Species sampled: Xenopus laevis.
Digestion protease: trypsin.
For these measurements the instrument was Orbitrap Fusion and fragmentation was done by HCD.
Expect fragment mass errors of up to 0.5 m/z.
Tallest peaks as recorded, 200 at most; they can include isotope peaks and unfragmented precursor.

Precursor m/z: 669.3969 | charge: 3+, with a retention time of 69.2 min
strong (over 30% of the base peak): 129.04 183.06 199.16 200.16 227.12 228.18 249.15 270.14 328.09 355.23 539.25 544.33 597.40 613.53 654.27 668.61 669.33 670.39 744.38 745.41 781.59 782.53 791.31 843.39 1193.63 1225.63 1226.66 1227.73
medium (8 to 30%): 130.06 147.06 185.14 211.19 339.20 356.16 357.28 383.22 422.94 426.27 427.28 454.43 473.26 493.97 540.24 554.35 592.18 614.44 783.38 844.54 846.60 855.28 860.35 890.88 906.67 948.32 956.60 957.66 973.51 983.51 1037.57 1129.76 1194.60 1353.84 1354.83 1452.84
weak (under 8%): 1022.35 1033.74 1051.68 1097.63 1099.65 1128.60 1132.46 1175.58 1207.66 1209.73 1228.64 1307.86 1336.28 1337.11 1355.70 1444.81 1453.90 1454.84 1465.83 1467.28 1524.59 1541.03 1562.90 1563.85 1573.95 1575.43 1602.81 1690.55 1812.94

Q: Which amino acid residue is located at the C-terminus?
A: K = lysine.

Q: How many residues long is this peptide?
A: The peptide is 19 residues long.

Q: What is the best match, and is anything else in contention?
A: LLAQQVQPGDIVSIAGLRK
Certainty: firm
Competing matches: none

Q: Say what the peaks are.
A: y12^2 613.53, y7 744.38, y12 1225.63, b2 227.12, a2 199.16, y7+i 745.41, y5 544.33, a3 270.14, y1-18 129.04, y8 843.39, y15^2 791.31, b5 554.35, y8+i 844.54, b4 426.27, y1 147.06, b8-18 860.35, y4 473.26, y13 1353.84, y17^2 890.88, y9 956.60, y16^2 855.28, y14 1452.84, y11 1128.60, y14+i 1453.90, y12-18 1207.66, b14-18 1444.81

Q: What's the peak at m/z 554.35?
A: The identity of the m/z 554.35 peak is b5: the first 5 residues (LLAQQ), charge 1+.

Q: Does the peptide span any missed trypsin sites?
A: 1; cleavage was missed after R18.